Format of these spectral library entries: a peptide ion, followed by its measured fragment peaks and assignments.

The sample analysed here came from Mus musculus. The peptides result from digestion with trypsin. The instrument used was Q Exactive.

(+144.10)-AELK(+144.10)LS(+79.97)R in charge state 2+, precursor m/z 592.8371
543.847|100% [prec-H3PO4^2],
942.585|35%,
285.010|13%,
513.831|9%,
355.070|9%,
543.347|8%,
871.546|8% [y6-H3PO4],
175.119|8% [y1],
288.203|8%,
742.504|7% [y5-H3PO4],
145.109|7% [cleaved tag],
299.062|6%,
345.189|6% [b2],
239.095|6%,
828.421|6%,
112.087|5% [immonium R-NH3],
357.225|5% [y3-H3PO4],
730.469|5% [b4],
371.756|5% [y5-H3PO4^2],
535.337|5%,
188.150|5% [a1],
629.422|5% [y4-H3PO4],
244.140|4% [y2-H3PO4],
882.555|4%,
465.304|4%,
534.844|4%,
418.995|4%,
365.738|4% [b4^2],
925.561|4%,
216.145|3% [b1],
586.368|3%,
471.797|3%,
522.838|3%,
286.140|3%,
552.852|3%,
465.799|3%,
303.020|3%,
157.108|3% [y1-H2O],
113.071|3%,
268.978|3%,
167.055|3%,
458.272|3% [b3],
929.601|3%,
422.281|2% [b5^2],
971.582|2%,
110.072|2%,
187.072|2%,
456.791|2% [b6-H3PO4^2],
317.194|2% [a2],
483.291|2%,
430.278|2% [a3],
344.976|2%,
731.368|2%,
158.093|2% [y1-NH3],
228.182|2%,
699.453|2%,
930.590|2%,
272.172|2%,
785.502|2%,
291.215|1%,
853.535|1%,
513.330|1%,
843.550|1% [b5],
373.081|1%
Assignment confidence: almost certain

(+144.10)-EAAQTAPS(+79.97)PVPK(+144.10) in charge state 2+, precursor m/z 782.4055
388.268|100% [y2],
544.285|19% [b4],
627.322|16% [b5-H2O],
416.226|15% [b3],
698.358|12% [b6-H2O],
716.369|12% [b6],
291.215|11% [y1],
681.403|11%,
345.189|8% [b2],
645.333|8% [b5],
145.109|8% [cleaved tag],
274.151|7% [b1],
750.463|5% [y6-H3PO4],
246.156|4% [a1],
516.292|4% [a4],
370.256|4% [y2-H2O],
433.254|4%,
195.076|4%,
387.266|4%,
601.306|4% [y10-H2O^2],
239.161|3%,
228.183|3%,
672.342|3%,
584.387|3% [y4],
732.934|3%,
266.150|3%,
363.203|3%,
167.081|2%,
301.199|2%,
175.119|2%,
617.339|2% [a5],
145.114|2%,
487.334|1% [y3],
653.411|1% [y5-H3PO4],
644.345|1%,
335.208|1%,
264.135|1%,
922.549|1% [y8-H3PO4],
609.311|1%
Assignment confidence: almost certain

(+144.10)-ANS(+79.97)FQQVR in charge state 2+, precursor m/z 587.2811
931.474|100%,
291.215|96%,
625.379|77%,
538.292|76% [prec-H3PO4^2],
175.119|76% [y1],
487.337|70%,
860.437|48% [y7-H3PO4],
145.109|44% [cleaved tag],
528.819|43%,
547.297|41%,
232.141|38%,
414.248|32%,
912.527|30%,
746.394|28% [y6-H3PO4],
145.114|27%,
399.211|26% [b3-H3PO4],
677.373|25% [y5],
949.482|25%,
432.258|24%,
546.281|23% [b4-H3PO4],
158.092|22% [y1-NH3],
556.358|22%,
674.338|20% [b5-H3PO4],
188.149|19% [a1],
546.830|18%,
345.226|17%,
570.301|17%,
878.447|16%,
101.071|16% [immonium Q],
216.147|16% [b1],
330.189|15% [b2],
274.187|15% [y2],
402.246|13% [y3],
530.306|13% [y4],
390.284|13%,
204.144|11%,
802.396|11% [b6-H3PO4],
257.161|10% [y2-NH3],
259.646|10%,
112.087|10% [immonium R-NH3],
537.826|10%,
825.494|9%,
518.285|9%,
317.231|9%,
404.262|9%,
522.820|9%,
843.414|8%,
464.249|7%,
584.353|7%,
712.411|7%,
914.449|7%,
345.155|7%,
101.088|7%,
894.519|6%,
930.539|6%,
120.081|6% [immonium F],
529.788|6%,
900.527|6%,
228.183|6%,
385.220|6% [y3-NH3],
240.098|6%,
367.209|6%,
948.549|5%,
764.407|5%
Assignment confidence: almost certain